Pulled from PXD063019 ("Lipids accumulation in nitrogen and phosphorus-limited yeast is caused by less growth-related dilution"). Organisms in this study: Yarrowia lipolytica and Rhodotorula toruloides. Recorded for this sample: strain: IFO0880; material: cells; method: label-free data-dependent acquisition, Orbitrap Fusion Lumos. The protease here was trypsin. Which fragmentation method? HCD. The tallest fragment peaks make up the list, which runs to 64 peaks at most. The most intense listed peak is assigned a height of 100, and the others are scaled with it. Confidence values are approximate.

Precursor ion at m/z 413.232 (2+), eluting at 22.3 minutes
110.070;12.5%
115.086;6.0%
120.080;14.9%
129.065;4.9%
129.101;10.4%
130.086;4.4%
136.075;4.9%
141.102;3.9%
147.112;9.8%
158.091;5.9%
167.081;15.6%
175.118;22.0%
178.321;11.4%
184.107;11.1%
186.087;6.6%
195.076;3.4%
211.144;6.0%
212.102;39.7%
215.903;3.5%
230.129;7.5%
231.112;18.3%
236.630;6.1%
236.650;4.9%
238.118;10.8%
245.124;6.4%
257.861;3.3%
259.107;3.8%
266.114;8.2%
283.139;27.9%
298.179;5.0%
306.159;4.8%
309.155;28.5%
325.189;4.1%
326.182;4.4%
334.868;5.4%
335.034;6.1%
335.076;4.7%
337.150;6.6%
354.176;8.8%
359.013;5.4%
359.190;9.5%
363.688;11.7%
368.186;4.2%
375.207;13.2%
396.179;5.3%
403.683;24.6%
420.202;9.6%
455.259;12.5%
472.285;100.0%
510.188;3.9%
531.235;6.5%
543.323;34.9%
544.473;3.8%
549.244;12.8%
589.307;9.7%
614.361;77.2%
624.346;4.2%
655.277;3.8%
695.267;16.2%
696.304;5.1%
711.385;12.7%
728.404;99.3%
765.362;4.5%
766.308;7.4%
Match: PNAAPLSR [0.99]
Calculated monoisotopic mass: 824.4505 Da | Intensity explained: 57% | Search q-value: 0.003 | Specificity: one end was not made by the enzyme
Fragment matches: 158.091 (y1-NH3); 175.118 (y1); 184.107 (a2); 186.087 (int. NA); 195.076 (b2-NH3); 211.144 (int. PL); 212.102 (b2); 236.650 (y4++); 245.124 (y2-NH3); 266.114 (b3-NH3); 283.139 (b3); 326.182 (a4); 337.150 (b4-NH3); 354.176 (b4); 455.259 (y4-NH3); 472.285 (y4); 543.323 (y5); 614.361 (y6); 711.385 (y7-NH3); 728.404 (y7)